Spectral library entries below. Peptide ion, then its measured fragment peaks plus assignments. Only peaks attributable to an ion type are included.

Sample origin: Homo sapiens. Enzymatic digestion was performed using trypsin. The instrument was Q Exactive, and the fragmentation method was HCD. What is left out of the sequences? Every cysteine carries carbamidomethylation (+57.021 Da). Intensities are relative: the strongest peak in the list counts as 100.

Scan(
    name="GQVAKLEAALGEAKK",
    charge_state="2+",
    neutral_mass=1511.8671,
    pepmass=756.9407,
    mass_to_charge=[101.071,129.102,130.086,147.112,169.061,186.087,275.208,285.155,339.166,346.244,356.192,532.306,579.350,597.371,614.865,645.392,664.400,716.428,726.414,747.937,787.465,868.489,916.508,981.565,1029.594,1157.688,1167.631,1228.725,1238.666,1327.792],
    rel=[12,100,7,17,13,77,10,49,8,15,21,16,17,21,17,11,15,15,11,10,25,9,47,9,82,38,9,43,11,12],
    annotation=["imm Q","y1-18","y1-17","y1","b2-17","b2","y2","b3","b4-17","y3","b4","y5","y11^2","b6","y12^2","y6","y13^2","y7","b7","precursor-18^2","y8","b9","y9","b10","y10","y11","b12","y12","b13","y13"]
)
Estimated probability: 99%

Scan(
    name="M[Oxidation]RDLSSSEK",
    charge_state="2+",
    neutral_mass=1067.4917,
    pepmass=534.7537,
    mass_to_charge=[101.108,102.055,129.102,130.086,147.113,258.144,276.156,355.171,363.187,419.169,450.217,502.753,525.747,532.253,537.250,555.288,619.292,642.320,650.334,688.309,706.318,729.352,765.358,775.344,793.343,858.393,894.394,921.473,922.391],
    rel=[2,10,42,24,37,13,8,2,4,3,3,100,8,3,4,1,4,4,4,4,7,8,6,6,12,21,5,1,16],
    annotation=["imm K","imm E","y1-18","y1-17","y1","y2-18","y2","b3-64","y3","b3","y4","precursor-64^2","precursor-18^2","b4","y5","b5-64","b5","b6-64","y6","b6-18","b6","b7-64","y7","b7-18","b7","b8-64","a8","y8","b8"]
)
Estimated probability: 99%

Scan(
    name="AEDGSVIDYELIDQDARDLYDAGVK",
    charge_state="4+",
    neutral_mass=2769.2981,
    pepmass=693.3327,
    mass_to_charge=[102.055,129.102,130.086,136.075,147.112,173.092,187.107,201.087,201.123,215.138,226.118,229.118,242.077,243.133,244.093,244.129,246.180,251.102,260.087,265.117,279.098,293.112,303.202,316.113,328.186,359.155,373.134,374.239,408.139,442.156,460.166,472.240,489.266,521.223,531.239,541.223,554.292,559.234,611.805,652.328,654.305,667.322,672.313,675.834,724.342,724.836,733.347,765.411,769.330,780.884,787.344,789.889,846.430,880.439,901.947,910.951,911.453,932.398,950.410,992.482,1041.491,1049.997,1061.437,1079.448,1106.539,1447.672,1465.676],
    rel=[31,24,17,89,33,29,5,25,7,6,6,12,9,6,6,3,11,20,9,7,12,14,14,6,3,8,5,53,13,9,6,6,10,9,7,23,20,19,7,10,7,10,9,36,4,5,93,8,6,3,27,100,85,5,9,31,40,5,6,16,4,23,7,12,12,10,3],
    annotation=["imm E","y1-18","y1-17","imm Y","y1","a2","internal SV","b2","internal ID-28","internal EL-28","internal GSV-18","internal ID","internal DGS-18","internal EL","internal DQ","internal GSV","y2","internal DY-28","internal DGS","internal YE-28","internal DY","internal YE","y3","b3","internal VID","internal DGSV","b4","y4","internal DYE","b5-18","b5","y5-17","y5","internal IDYE","a6","b6-18","y10^2","b6","y11^2","y6","b7-18","y12-17^2","b7","y12^2","y13-18^2","y13-17^2","y13^2","y7","b8-18","y14-18^2","b8","y14^2","y15^2","y8","y16-18^2","y16^2","y16^2 isotope","b9-18","b9","y17^2","y18-17^2","y18^2","b10-18","b10","y19^2","y13-18","y13"]
)
Estimated probability: 99%

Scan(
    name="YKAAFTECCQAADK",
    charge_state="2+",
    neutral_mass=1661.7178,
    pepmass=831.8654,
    mass_to_charge=[101.071,102.055,120.081,129.102,130.086,133.042,136.075,147.112,200.139,244.128,262.139,271.176,275.138,292.165,333.176,345.191,363.202,404.214,418.243,434.238,449.126,515.245,520.165,532.270,581.306,692.301,750.332,811.393,822.852,852.331,963.363,981.375,1082.419,1211.483,1229.489,1300.525,1330.549,1353.553,1371.562],
    rel=[4,3,8,100,7,3,19,12,2,1,8,4,6,23,7,5,15,7,4,6,1,2,1,3,5,5,15,3,3,13,1,13,33,2,33,28,2,2,54],
    annotation=["imm Q","imm E","imm F","y1-18","y1-17","imm C(cam)","imm Y","y1","internal KA","y2-18","y2","internal KAA","b2-17","b2","y3","b3-18","b3","y4","internal KAAF","b4","internal CCQ","y5-17","internal CCQA","y5","b5","y6","y13^2","b7","precursor-18^2","y7","y8-18","y8","y9","y10-18","y10","y11","b11","y12-18","y12"]
)
Estimated probability: 99%